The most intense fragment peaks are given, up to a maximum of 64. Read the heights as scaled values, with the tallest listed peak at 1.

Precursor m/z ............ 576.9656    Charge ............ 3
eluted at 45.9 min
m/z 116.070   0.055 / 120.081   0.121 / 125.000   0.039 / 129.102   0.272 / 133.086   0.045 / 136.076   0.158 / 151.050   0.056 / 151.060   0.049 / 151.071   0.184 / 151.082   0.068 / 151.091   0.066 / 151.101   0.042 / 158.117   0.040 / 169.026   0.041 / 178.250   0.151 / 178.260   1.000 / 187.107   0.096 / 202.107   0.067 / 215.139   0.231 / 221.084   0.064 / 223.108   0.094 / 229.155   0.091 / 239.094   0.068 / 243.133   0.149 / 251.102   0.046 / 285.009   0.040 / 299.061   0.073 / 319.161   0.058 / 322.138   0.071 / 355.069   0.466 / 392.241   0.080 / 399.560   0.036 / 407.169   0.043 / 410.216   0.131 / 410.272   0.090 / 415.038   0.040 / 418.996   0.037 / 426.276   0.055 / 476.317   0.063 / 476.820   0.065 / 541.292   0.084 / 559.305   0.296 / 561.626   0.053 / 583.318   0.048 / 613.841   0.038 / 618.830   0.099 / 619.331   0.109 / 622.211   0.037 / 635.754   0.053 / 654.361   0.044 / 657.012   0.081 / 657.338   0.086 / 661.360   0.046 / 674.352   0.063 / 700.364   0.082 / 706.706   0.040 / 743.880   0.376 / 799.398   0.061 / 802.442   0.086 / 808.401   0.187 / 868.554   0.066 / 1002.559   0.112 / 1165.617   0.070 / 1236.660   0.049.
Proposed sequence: LESYAYSLKNQIGDK (prob. 0.99)
Modified residues: none | Molecular formula: C77H121N19O26 | Calculated mass: 1727.8730 Da | Explained intensity: 34% | Cleavages seen: 9 of 14 | Protein's organism: Homo sapiens
Assignments:
y1-H2O 129.102
imm(Y) 136.076
y3-H2O++ 151.082
a2 215.139
b2 243.133
y3 319.161
internal SYA 322.138
y10++ 583.318
y11++ 618.830
y11++ isotope 619.331
y6 674.352
y12++ 700.364
y13++ 743.880
y14-H2O++ 799.398
y7 802.442
y14++ 808.401
y9 1002.559
y10 1165.617
y11 1236.660

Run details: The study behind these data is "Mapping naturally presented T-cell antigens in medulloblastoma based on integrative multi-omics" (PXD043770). The biological source of the sample is Homo sapiens. Sample conditions: material: brain tumor tissue; clinical group: medulloblastoma; extract: HLA class II immunoprecipitation (Tü39 and L243). No protease digestion was performed before the peptides were measured. Fragmentation: HCD; instrument: Orbitrap Fusion Lumos.